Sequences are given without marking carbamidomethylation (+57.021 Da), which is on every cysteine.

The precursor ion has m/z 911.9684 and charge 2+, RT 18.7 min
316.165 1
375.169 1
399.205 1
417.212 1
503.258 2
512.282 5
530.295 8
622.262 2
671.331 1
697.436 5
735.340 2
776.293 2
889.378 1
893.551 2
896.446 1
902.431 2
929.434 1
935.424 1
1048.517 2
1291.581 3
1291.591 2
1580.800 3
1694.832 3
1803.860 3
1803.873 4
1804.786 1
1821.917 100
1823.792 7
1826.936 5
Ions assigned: 503.26 -> b4; 896.45 -> y7; 1580.80 -> y13; 1694.83 -> y14
Candidate: KNPYPDLVEYVTTQR [90%]
Chemical formula: C82H127N21O26; Calculated mass: 1821.9261 Da; Share of listed intensity explained: 5%; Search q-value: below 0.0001; Source protein: PDZ domain-containing protein (Amuc_0119, B2ULS0); Taxon: Akkermansia muciniphila
Apparently also in the isolation window: DSAACEAALEALSECAR/2 at m/z 912.40, with 622.26 -> y5; 776.29 -> b8; 889.38 -> b9; 935.42 -> y8

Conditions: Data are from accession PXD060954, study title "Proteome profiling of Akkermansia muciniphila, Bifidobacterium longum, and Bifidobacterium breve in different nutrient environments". Taxon: Akkermansia muciniphila ATCC BAA-835. Recorded for this sample: strain: ATCC BAA-835; treatment: monoculture; medium: BHI base medium; material: cell pellet; time: 24 h. The digestion used trypsin. Data were collected on timsTOF Pro.